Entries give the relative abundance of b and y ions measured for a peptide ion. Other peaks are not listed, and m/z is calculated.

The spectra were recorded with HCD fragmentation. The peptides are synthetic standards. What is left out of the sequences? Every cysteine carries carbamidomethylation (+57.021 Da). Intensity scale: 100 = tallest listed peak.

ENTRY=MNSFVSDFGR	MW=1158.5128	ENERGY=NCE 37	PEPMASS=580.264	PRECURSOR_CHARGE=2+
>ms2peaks
175.119|100 <y1>
232.140|5 <y2>
246.091|26 <b2>
333.123|14 <b3>
379.209|75 <y3>
494.236|10 <y4>
581.268|49 <y5>
680.336|48 <y6>
827.405|23 <y7>
914.437|47 <y8>
1028.480|12 <y9>

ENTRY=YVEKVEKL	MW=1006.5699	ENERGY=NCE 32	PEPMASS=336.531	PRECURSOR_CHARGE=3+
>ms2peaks
132.102|42 <y1>
260.197|100 <y2>
263.139|9 <b2>
308.705|13 <y5++>
373.226|6 <y6++>
389.239|54 <y3>
422.761|10 <y7++>
488.308|45 <y4>
616.403|59 <y5>
745.445|35 <y6>

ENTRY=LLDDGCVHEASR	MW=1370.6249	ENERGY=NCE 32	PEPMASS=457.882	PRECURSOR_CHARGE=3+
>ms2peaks
175.119|29 <y1>
227.175|13 <b2>
262.151|9 <y2>
300.148|25 <y5++>
333.188|30 <y3>
429.698|12 <y7++>
458.209|59 <y8++>
462.231|47 <y4>
515.722|36 <y9++>
573.236|77 <y10++>
599.290|100 <y5>
629.778|19 <y11++>
698.358|41 <y6>
858.389|10 <y7>
915.410|13 <y8>
1030.437|5 <y9>
1145.464|5 <y10>

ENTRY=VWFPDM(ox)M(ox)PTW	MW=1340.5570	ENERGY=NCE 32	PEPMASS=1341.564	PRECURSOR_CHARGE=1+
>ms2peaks
286.155|42 <b2>
306.145|20 <y2>
403.198|100 <y3>
433.223|6 <b3>
550.233|30 <y4>
697.268|8 <y5>
909.348|73 <y7>
939.374|13 <b7>
1056.417|20 <y8>

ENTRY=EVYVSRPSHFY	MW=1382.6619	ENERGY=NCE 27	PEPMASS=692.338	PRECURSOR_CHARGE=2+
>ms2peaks
182.081|29 <y1>
229.118|49 <b2>
329.150|61 <y2>
392.182|32 <b3>
466.208|11 <y3>
491.250|4 <b4>
496.751|7 <y8++>
528.267|96 <b9++>
578.282|87 <b5>
578.283|87 <y9++>
601.801|100 <b10++>
627.817|14 <y10++>
650.293|27 <y5>
734.383|29 <b6>
806.394|15 <y6>
893.426|76 <y7>
918.468|14 <b8>
992.495|60 <y8>
1055.527|73 <b9>
1155.558|89 <y9>
1202.595|6 <b10>

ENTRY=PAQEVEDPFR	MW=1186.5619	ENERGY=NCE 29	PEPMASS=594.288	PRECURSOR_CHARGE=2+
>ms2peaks
169.097|60 <b2>
175.119|65 <y1>
297.156|42 <b3>
419.240|100 <y3>
426.198|38 <b4>
510.243|13 <y8++>
525.267|27 <b5>
534.267|20 <y4>
663.310|34 <y5>
762.378|28 <y6>
891.421|30 <y7>
1019.479|22 <y8>
1090.516|20 <y9>